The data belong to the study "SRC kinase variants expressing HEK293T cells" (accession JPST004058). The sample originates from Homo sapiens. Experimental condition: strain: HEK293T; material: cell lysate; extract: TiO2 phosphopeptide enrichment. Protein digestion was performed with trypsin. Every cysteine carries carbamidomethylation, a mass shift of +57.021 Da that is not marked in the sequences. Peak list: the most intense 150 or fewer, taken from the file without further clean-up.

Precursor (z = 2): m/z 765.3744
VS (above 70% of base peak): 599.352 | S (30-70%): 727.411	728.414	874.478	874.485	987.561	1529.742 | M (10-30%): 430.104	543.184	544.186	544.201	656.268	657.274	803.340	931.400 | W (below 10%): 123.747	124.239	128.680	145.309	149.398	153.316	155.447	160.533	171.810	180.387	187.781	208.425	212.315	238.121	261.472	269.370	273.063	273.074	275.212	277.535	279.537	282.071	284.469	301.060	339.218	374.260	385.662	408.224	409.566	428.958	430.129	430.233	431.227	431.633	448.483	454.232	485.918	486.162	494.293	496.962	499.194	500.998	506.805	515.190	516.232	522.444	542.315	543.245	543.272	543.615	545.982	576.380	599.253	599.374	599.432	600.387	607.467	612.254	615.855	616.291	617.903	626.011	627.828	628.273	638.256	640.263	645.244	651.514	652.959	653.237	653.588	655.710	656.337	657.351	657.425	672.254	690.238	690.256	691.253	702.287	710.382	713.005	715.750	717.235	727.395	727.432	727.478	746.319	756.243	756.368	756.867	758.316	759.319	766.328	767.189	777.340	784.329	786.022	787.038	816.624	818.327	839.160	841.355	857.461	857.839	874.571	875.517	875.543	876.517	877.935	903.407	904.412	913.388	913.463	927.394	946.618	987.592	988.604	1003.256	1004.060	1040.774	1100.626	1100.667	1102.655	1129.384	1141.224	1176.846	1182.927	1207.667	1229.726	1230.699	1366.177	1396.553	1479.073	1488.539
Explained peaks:
- 599.352: y5
- 727.411: y6 +Q
- 874.478: y7 +F
- 987.561: y8 +L
- 494.293: y8^2
- 301.060: b2 +GY[+79.9663]
- 430.104: b3 +E
- 543.184: b4 +L
- 656.268: b5 +L
- 803.340: b6 +F
- 931.400: b7 +Q
- 710.382: y6-17
- 857.461: y7-17
- 542.315: y9-17^2
- 638.256: b5-18
- 913.388: b7-18
- 273.063: a2
- 515.190: a4
- 628.273: a5
- 903.407: a7
- 756.368: precursor-18^2
- 756.867: precursor-17^2
- 1529.742: precursor
- 454.232: internal-QPEV
- 486.162: internal-Y[+79.9663]EL
- 657.274: b5 M+1
- 728.414: y6 M+1
First choice: GY[+79.9663]ELLFQPEVVR, very high, 99%
Elemental formula: C68H105N16O22P
Calculated mass: 1528.7327 Da
Error: +1.0 ppm
Matched intensity: 57%
Backbone bonds with an ion: 6 of 11
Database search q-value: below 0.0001
Protein match: Catenin delta-1 (CTNND1, O60716)
Stretches of unproven order: G1-Y2, P8-R12